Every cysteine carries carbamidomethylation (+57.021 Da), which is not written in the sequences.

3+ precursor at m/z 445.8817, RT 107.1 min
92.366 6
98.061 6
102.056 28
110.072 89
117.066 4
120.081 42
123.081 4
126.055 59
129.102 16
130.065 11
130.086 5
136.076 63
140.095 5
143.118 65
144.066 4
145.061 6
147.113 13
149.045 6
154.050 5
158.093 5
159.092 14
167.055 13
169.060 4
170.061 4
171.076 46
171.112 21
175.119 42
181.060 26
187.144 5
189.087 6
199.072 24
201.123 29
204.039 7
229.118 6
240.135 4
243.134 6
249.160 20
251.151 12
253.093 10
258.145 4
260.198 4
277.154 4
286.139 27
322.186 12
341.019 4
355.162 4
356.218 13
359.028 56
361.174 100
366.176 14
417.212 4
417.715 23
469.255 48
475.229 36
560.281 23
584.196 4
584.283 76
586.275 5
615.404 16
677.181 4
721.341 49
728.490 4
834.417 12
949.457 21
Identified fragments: 102.056 [a1] | 110.072 [H immonium] | 117.066 [int SG-CO] | 120.081 [F immonium] | 143.118 [int GL-CO] | 145.061 [int SG] | 158.093 [y1-NH3] | 171.112 [int GL] | 175.119 [y1] | 189.087 [a2] | 199.072 [b2-H2O] | 201.123 [int LD-CO] | 229.118 [int LD] | 240.135 [int SGL-H2O] | 251.151 [int LH] | 253.093 [int HD] | 258.145 [int SGL] | 286.139 [int GLD] | 322.186 [y2] | 361.174 [y5++] | 366.176 [int DLH] | 417.715 [y6++] | 469.255 [y3] | 475.229 [y7++] | 560.281 [y9++] | 584.283 [y4] | 721.341 [y5] | 834.417 [y6] | 949.457 [y7]
Top candidate: ESGLDLHDFFR, probability 0.99
Chemical formula: C60H86N16O19
Precursor mass error: -1.7 ppm
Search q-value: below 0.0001
Protein's organism: Glycine max

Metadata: Organism of origin: Glycine max. Conditions of this sample: material: leaf; setting: growth chamber, vermiculite; time: 28 days after planting. Proteolytic enzyme: trypsin. The data come from Q Exactive HF.